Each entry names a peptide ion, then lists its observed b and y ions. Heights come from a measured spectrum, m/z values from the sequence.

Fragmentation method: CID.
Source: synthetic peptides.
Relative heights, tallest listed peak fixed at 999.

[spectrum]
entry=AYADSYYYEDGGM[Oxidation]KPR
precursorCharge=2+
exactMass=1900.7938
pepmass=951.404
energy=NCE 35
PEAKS
(272.172, 40) = y2
(400.267, 80) = y3
(421.172, 80) = b4
(508.204, 80) = b5
(616.274, 80) = y10++
(661.345, 999) = y6
(671.267, 160) = b6
(697.806, 80) = y11++
(741.322, 799) = y12++
(776.372, 400) = y7
(798.835, 280) = y13++
(834.330, 519) = b7
(905.415, 519) = y8
(915.886, 40) = y15++
(997.394, 80) = b8
(1068.478, 839) = y9
(1126.436, 80) = b9
(1231.541, 759) = y10
(1241.463, 360) = b10
(1394.604, 160) = y11
(1481.637, 120) = y12
(1596.663, 80) = y13
(1630.637, 80) = b14

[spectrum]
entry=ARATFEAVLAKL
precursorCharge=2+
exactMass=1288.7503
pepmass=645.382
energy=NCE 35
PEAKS
(260.197, 100) = y2
(331.234, 80) = y3
(374.193, 20) = b7++
(423.727, 110) = b8++
(444.318, 80) = y4
(480.269, 80) = b9++
(515.788, 40) = b10++
(543.386, 20) = y5
(547.299, 10) = b5
(579.835, 30) = b11++
(609.864, 10) = y11++
(614.424, 60) = y6
(676.341, 90) = b6
(747.378, 120) = b7
(846.447, 430) = b8
(959.531, 529) = b9
(1030.568, 999) = b10
(1062.619, 20) = y10
(1158.663, 20) = b11

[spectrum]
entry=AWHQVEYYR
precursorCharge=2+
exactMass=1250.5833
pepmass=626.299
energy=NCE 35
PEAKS
(258.124, 20) = b2
(338.182, 20) = y2
(395.183, 100) = b3
(497.741, 999) = y7++
(501.246, 80) = y3
(523.241, 70) = b4
(590.780, 50) = y8++
(630.288, 30) = y4
(729.357, 220) = y5
(751.352, 40) = b6
(857.415, 300) = y6
(914.416, 20) = b7
(994.474, 110) = y7
(1077.479, 20) = b8

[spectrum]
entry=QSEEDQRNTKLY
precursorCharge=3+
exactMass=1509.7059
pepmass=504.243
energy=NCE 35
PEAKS
(182.081, 30) = y1
(295.165, 40) = y2
(397.730, 40) = y6++
(423.260, 10) = y3
(461.759, 999) = y7++
(519.272, 90) = y8++
(583.794, 80) = y9++
(589.210, 50) = b5
(638.351, 20) = y5
(648.315, 110) = y10++
(665.323, 30) = b11++
(691.831, 20) = y11++

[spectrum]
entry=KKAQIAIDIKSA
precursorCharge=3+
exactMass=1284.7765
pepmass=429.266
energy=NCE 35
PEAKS
(129.102, 60) = b2++
(177.087, 90) = y2
(257.197, 20) = b2
(267.150, 30) = y5++
(285.192, 70) = b5++
(305.182, 90) = y3
(320.711, 280) = b6++
(323.692, 250) = y6++
(328.234, 40) = b3
(359.211, 60) = y7++
(377.253, 390) = b7++
(415.753, 30) = y8++
(418.266, 450) = y4
(434.766, 140) = b8++
(456.293, 50) = b4
(479.782, 10) = y9++
(491.308, 50) = b9++
(515.301, 50) = y10++
(533.293, 999) = y5
(555.356, 220) = b10++
(569.377, 509) = b5
(579.348, 100) = y11++
(598.872, 30) = b11++
(640.414, 210) = b6
(646.377, 849) = y6
(717.414, 180) = y7
(753.498, 20) = b7
(868.525, 20) = b8
(981.609, 40) = b9

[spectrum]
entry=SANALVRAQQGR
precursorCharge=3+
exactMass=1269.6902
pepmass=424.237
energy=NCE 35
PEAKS
(159.076, 70) = b2
(273.119, 20) = b3
(344.156, 60) = b4
(358.202, 60) = y6++
(360.199, 10) = y3
(407.736, 280) = y7++
(457.241, 30) = b5
(464.278, 310) = y8++
(499.796, 240) = y9++
(548.797, 70) = b11++
(556.818, 999) = y10++
(592.336, 20) = y11++

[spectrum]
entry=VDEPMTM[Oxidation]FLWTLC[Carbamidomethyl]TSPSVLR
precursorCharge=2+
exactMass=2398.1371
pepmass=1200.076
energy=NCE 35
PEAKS
(441.198, 20) = b4
(474.303, 30) = y4
(571.356, 400) = y5
(572.238, 100) = b5
(658.388, 320) = y6
(660.342, 50) = y11++
(673.286, 40) = b6
(716.884, 20) = y12++
(759.436, 260) = y7
(790.419, 20) = y13++
(820.322, 90) = b7
(914.460, 20) = y15++
(919.467, 819) = y8
(967.390, 120) = b8
(979.980, 20) = y16++
(1028.507, 839) = y17++
(1032.551, 460) = y9
(1080.474, 390) = b9
(1093.028, 80) = y18++
(1133.598, 999) = y10
(1150.542, 60) = y19++
(1266.553, 350) = b10
(1319.678, 929) = y11
(1367.601, 120) = b11
(1432.762, 320) = y12
(1480.685, 240) = b12
(1579.830, 260) = y13
(1640.716, 100) = b13
(1726.865, 80) = y14
(1741.763, 80) = b14
(1827.913, 40) = y15
(1828.795, 120) = b15
(1958.954, 10) = y16

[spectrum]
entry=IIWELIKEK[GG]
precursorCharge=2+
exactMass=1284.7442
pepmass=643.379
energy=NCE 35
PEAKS
(227.175, 140) = b2
(261.156, 210) = y1
(316.192, 160) = y4++
(372.734, 90) = y5++
(390.198, 210) = y2
(413.255, 140) = b3
(448.784, 40) = b7++
(513.305, 80) = b8++
(518.293, 849) = y3
(530.295, 999) = y7++
(542.297, 490) = b4
(586.837, 340) = y8++
(631.377, 869) = y4
(655.381, 380) = b5
(744.461, 639) = y5
(768.465, 450) = b6
(873.504, 270) = y6
(896.560, 140) = b7
(1025.603, 230) = b8
(1059.583, 519) = y7

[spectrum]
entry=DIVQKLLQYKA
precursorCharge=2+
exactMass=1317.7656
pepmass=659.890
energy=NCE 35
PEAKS
(218.150, 140) = y2
(229.118, 310) = b2
(292.674, 50) = b5++
(311.682, 10) = y5++
(328.187, 200) = b3
(381.213, 330) = y3
(432.271, 10) = y7++
(456.245, 110) = b4
(469.787, 50) = b8++
(496.300, 110) = y8++
(509.272, 290) = y4
(545.835, 999) = y9++
(551.319, 40) = b9++
(584.340, 110) = b5
(602.377, 549) = y10++
(615.366, 160) = b10++
(622.356, 450) = y5
(697.424, 380) = b6
(735.440, 519) = y6
(810.508, 569) = b7
(863.535, 639) = y7
(938.567, 519) = b8
(991.594, 410) = y8
(1090.662, 240) = y9
(1101.630, 579) = b9